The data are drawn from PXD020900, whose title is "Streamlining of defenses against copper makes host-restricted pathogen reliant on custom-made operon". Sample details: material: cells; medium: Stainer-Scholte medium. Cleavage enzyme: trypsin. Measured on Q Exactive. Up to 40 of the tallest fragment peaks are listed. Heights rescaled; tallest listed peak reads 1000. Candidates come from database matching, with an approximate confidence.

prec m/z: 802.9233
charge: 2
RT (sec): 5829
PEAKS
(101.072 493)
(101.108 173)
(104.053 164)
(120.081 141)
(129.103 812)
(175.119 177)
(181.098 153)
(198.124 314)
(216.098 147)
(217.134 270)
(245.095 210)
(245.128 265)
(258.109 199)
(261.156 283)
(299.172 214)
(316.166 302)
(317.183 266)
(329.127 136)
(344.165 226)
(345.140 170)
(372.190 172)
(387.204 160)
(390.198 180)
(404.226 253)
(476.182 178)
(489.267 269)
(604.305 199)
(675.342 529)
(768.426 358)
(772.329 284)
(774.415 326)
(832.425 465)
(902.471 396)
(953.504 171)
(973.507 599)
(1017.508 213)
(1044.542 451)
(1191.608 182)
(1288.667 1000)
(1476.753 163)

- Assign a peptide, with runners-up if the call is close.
  KSTPFAAQVAAETAGR, probability 99%

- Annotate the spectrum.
  1288.667 = y13, 973.507 = y10, 675.342 = y7, 101.072 = imm Q, 1044.542 = y11, 902.471 = y9, 774.415 = y8, 198.124 = b2-18, 316.166 = internal-PFA, 217.134 = internal-PF-28, 317.183 = b3, 245.128 = internal-PF, 404.226 = y4, 299.172 = b3-18, 604.305 = y6, 1191.608 = y12, 175.119 = y1, 101.108 = a1, 1476.753 = y15, 387.204 = internal-PFAA, 120.081 = imm F
Likely co-fragmented peptide: MSQELGQPM[Oxidation]VVENK [z=2] - 261.156 = y2, 390.198 = y3, 476.182 = b4, 489.267 = y4, 832.425 = y7, 1017.508 = y9